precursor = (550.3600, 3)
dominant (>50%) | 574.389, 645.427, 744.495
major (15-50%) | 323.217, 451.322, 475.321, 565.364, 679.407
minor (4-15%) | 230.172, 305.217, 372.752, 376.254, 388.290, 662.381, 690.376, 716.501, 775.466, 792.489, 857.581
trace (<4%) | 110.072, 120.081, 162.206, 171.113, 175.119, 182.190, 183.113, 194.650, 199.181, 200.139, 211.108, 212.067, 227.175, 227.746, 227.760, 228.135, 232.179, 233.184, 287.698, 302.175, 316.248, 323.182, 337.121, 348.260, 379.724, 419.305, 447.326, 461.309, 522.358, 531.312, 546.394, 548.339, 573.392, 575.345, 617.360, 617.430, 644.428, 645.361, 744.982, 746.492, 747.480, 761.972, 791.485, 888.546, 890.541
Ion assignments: 451.322 y1 +K(tmtpro), 565.364 y2 +N, 679.407 y3 +N, 792.489 y4 +L, 376.254 b1 +(tmtpro)-A, 475.321 b2 +V, 574.389 b3 +V, 645.427 b4 +A, 744.495 b5 +V, 857.581 b6 +L, 548.339 y2-17, 662.381 y3-17, 775.466 y4-17, 888.546 y5-17, 348.260 a1, 447.326 a2, 546.394 a3, 617.430 a4, 716.501 a5, 171.113 VA internal, 199.181 LL-28 internal, 200.139 LN-28 internal, 227.175 LL internal, 228.135 LN internal, 305.217 intact tag
Call: (tmtpro)-AVVAVLLNNK(tmtpro)
Confidence in the match: 0.99
Theoretical neutral mass: 1648.0533 Da; Precursor mass error: +3.0 ppm; Backbone bonds with an ion: 9 of 9; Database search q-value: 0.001; Source protein: TGF-beta-activated kinase 1 and MAP3K7-binding protein 1 (TAB1, Q15750); Neutral mass: 1648.058 Da; Order not shown by the fragments: none

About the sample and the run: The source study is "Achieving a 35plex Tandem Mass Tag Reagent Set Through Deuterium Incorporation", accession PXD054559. Origin (species): Homo sapiens. Experimental condition: material: cells. Peptides were generated by digestion with trypsin. Fragmentation | HCD.